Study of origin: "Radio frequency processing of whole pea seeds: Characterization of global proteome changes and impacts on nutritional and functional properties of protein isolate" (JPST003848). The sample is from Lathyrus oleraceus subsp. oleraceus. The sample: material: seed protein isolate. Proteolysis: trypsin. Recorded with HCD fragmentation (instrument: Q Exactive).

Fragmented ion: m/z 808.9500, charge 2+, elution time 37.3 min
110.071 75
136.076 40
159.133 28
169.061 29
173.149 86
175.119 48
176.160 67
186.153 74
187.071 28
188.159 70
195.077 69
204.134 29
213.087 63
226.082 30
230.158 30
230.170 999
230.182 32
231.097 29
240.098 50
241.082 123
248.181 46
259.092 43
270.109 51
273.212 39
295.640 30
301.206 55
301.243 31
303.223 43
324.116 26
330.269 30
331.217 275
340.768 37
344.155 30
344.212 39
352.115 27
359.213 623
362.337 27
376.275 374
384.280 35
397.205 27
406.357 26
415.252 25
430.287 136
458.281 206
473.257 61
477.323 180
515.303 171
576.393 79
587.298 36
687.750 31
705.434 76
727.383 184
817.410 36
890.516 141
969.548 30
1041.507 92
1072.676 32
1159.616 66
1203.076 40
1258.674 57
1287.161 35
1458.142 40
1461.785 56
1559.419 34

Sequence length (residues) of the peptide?
11 amino acid residues.

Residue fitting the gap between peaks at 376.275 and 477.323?
Difference 101.048, in line with threonine (T) (residue mass 101.048).

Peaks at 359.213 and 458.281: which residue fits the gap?
The residue mass of valine (V) is 99.068, which matches the gap of 99.068.

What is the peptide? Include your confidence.
(+229.16)-EVGPDGQEVTK(+229.16)
Match probability: 99%
Close rivals: n/a

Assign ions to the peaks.
213.087 internal-PD
230.170 tag ion
270.109 internal-GPD
331.217 a1
359.213 b1
376.275 y1
430.287 a2
458.281 b2
477.323 y2
515.303 b3
576.393 y3
705.434 y4
727.383 b5
890.516 y6
1041.507 b8
1159.616 y9
1258.674 y10

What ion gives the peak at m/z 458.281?
Peak m/z 458.281 -> b2: the first 2 residues (EV), charge 1+.

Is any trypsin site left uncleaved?
None were missed.